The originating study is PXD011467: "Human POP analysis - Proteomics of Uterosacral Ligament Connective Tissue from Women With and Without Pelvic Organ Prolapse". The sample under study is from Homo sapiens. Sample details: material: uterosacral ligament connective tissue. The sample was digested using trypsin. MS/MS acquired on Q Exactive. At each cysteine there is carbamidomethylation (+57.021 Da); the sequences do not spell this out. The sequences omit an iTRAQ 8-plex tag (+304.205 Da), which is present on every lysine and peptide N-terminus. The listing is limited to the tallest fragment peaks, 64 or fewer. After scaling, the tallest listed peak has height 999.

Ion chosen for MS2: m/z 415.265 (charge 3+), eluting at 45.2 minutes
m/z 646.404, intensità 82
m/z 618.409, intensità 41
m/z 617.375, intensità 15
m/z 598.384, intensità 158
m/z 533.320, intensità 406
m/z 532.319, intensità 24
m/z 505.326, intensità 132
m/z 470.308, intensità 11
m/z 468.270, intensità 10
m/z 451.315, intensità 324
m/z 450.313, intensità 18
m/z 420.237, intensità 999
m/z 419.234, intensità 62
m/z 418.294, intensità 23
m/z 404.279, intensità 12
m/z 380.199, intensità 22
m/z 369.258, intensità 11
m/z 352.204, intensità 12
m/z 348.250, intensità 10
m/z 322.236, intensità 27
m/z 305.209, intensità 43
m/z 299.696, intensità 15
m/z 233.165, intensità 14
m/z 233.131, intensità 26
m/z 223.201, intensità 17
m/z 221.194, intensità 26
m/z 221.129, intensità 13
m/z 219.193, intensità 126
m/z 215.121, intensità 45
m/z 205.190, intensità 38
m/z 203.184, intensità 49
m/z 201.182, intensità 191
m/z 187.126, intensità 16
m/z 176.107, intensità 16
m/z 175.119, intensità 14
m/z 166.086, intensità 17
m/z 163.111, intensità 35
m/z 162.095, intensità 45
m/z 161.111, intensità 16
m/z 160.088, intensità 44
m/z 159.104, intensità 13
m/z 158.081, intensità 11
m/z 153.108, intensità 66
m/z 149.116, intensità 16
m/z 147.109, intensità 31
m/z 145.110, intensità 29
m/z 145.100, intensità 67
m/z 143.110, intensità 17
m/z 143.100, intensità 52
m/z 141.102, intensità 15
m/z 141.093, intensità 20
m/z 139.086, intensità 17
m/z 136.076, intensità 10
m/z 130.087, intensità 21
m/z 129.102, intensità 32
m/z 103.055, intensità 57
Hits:
* N[Deamidated]ILAPVRR [0.75]
Neutral mass: 1242.773 Da
Fragment matches: 420.237 b1 | 533.320 b2 | 598.384 y5 | 505.326 a2 | 646.404 b3 | 305.209 cleaved tag | 618.409 a3 | 299.696 y5^2 | 175.119 y1